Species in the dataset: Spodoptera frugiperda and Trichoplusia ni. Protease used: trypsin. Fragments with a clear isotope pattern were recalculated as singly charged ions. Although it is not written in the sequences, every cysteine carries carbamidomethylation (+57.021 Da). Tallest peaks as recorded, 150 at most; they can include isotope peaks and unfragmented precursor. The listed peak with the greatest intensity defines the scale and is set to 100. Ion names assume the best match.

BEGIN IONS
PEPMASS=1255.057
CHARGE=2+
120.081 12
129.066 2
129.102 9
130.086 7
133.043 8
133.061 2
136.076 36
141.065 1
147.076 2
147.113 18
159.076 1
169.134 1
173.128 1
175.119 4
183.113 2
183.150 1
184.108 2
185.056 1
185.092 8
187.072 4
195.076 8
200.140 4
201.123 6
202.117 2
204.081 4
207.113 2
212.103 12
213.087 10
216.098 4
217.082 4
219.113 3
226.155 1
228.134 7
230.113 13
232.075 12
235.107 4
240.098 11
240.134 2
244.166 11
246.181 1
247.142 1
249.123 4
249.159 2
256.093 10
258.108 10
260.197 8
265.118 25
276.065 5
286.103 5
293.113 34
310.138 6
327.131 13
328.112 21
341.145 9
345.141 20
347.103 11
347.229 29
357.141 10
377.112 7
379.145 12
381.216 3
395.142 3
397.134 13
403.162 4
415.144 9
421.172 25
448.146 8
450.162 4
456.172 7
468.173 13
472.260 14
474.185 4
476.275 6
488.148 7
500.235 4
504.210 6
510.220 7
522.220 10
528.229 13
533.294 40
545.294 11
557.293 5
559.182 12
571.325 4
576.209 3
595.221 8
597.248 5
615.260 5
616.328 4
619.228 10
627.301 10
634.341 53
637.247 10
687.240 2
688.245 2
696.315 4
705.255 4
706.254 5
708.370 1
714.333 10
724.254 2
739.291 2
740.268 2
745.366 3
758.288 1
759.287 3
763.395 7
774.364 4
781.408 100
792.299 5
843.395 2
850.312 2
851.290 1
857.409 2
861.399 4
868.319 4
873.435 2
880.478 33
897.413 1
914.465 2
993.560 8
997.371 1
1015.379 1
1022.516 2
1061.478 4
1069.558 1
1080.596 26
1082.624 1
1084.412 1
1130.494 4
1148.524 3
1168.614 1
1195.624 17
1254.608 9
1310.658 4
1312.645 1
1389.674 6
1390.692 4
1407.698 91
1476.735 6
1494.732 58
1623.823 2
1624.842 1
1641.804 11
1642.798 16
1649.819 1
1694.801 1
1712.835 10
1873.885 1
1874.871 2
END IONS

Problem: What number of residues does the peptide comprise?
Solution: Peptide length = 22 residues.

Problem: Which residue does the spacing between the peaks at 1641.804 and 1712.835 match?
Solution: The two peaks differ by 71.031; this matches alanine (A), residue mass 71.037.

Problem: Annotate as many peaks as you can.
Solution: y7 (781.41), y13 (1407.70), y14 (1494.73), y6 (634.34), y5 (533.29), immonium Y (136.08), b2 (293.11), y8 (880.48), y3 (347.23), y10 (1080.60), b3 (421.17), a2 (265.12), internal PDD (328.11), internal QTD (345.14), y1 (147.11), y11 (1195.62), y15 isotope (1642.80), internal QT (230.11), internal PDDSL (528.23), internal QTD-H2O (327.13), internal CAF (379.15), internal QT-H2O (212.10), internal CA (232.08), immonium F (120.08), internal DCA (347.10), y15 (1641.80), internal EQ-H2O (240.10), b4 (522.22), internal EQ (258.11), internal PD (213.09), b5 (637.25), y16 (1712.84), internal PDDSLV (627.30), y1-H2O (129.10), internal SPDD (415.14), internal TDCA (448.15), immonium C(cam) (133.04), y9 (993.56), y2 (260.20), internal SP (185.09), y1-NH3 (130.09), internal TDC (377.11), y7-H2O (763.40), b4-H2O (504.21), y4 (476.28), internal SL (201.12), internal DC (276.07), internal TD (217.08), y6-H2O (616.33), b7 (868.32), b3-H2O (403.16), y12 (1310.66), internal CA-CO (204.08), internal FT (249.12), internal EQTD (474.19), internal FS (235.11), internal GE (187.07), internal AF (219.11), internal SL-H2O (183.11), internal QT-CO (202.12), b7-H2O (850.31), internal FS-CO (207.11), b8 (1015.38), internal SL-CO (173.13), b7-NH3 (851.29), internal TG-H2O (141.07), b9-H2O (1084.41), internal TG (159.08), b8-H2O (997.37), internal VF (247.14)

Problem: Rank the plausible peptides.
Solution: YEQTDCAFSPDDSLVFTGESLK
ID confidence: 99%

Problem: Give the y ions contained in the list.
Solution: y1, y2, y3, y4, y5, y6, y7, y8, y9, y10, y11, y12, y13, y14, y15 and y16.

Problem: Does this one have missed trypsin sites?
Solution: It has none.

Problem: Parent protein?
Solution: Gastrulation defective protein 1 homolog (LOC118277559, A0A9R0DG99, Spodoptera frugiperda), residues 437 to 458 (other genes whose proteins hold it: 1).

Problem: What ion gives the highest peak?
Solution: m/z 781.408 is identified as y7, representing the last 7 residues (FTGESLK), charge 1+.